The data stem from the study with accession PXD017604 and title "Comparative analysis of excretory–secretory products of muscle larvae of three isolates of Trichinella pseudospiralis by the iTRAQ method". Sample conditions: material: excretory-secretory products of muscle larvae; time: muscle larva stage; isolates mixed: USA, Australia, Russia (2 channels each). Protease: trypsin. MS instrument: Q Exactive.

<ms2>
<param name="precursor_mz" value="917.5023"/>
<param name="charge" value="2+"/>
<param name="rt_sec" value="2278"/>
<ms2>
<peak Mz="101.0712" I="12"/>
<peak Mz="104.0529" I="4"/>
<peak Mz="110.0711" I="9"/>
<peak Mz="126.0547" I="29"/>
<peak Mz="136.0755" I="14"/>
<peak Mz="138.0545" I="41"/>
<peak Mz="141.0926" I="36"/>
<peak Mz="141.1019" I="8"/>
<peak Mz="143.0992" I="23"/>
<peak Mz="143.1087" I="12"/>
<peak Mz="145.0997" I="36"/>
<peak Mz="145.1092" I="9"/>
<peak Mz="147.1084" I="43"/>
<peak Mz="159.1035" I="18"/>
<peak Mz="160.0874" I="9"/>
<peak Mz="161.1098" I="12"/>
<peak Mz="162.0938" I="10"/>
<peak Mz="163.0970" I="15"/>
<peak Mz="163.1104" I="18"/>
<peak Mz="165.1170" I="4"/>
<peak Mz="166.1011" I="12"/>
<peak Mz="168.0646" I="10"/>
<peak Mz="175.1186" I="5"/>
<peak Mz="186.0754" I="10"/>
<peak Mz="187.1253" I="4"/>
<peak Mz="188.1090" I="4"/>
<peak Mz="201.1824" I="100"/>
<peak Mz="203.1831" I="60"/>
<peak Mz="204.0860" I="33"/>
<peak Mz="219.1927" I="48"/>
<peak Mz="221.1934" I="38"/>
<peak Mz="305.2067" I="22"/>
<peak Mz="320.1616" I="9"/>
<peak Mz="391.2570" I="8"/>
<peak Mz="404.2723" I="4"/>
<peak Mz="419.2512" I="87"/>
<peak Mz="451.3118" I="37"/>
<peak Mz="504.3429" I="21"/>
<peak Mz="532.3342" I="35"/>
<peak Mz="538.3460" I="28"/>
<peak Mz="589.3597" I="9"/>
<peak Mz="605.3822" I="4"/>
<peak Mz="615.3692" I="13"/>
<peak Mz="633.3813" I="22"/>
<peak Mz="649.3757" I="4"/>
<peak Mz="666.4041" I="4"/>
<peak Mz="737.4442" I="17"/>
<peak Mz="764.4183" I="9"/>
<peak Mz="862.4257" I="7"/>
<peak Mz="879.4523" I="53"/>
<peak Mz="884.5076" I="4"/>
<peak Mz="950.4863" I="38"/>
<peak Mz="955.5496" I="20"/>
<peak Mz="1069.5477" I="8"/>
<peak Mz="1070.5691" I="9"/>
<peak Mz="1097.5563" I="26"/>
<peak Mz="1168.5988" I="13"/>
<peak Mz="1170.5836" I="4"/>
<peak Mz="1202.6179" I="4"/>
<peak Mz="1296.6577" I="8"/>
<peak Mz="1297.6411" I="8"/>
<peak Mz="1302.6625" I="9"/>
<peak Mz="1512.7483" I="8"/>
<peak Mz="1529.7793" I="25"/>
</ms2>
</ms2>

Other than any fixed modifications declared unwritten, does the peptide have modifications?
Yes, it bears an iTRAQ 8-plex tag on the N-terminus and an iTRAQ 8-plex tag on K11.

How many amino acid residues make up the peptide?
Residues: 11.

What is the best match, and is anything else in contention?
1) [+304.2054]-NLTMDAFAQSK[+304.2054] (very strong, 99%)

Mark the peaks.
451.3118 y(1), 538.3460 y(2), 666.4041 y(3), 737.4442 y(4), 884.5076 y(5), 955.5496 y(6), 1070.5691 y(7), 1302.6625 y(9), 419.2512 b(1), 532.3342 b(2), 633.3813 b(3), 764.4183 b(4), 879.4523 b(5), 950.4863 b(6), 1097.5563 b(7), 1168.5988 b(8), 1296.6577 b(9), 649.3757 y(3)-NH3, 615.3692 b(3)-H2O, 862.4257 b(5)-NH3, 391.2570 a(1), 504.3429 a(2), 605.3822 a(3), 101.0712 imm Q, 104.0529 imm M

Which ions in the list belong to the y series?
y1, y2, y3, y4, y5, y6, y7 and y9.

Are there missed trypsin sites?
None were missed.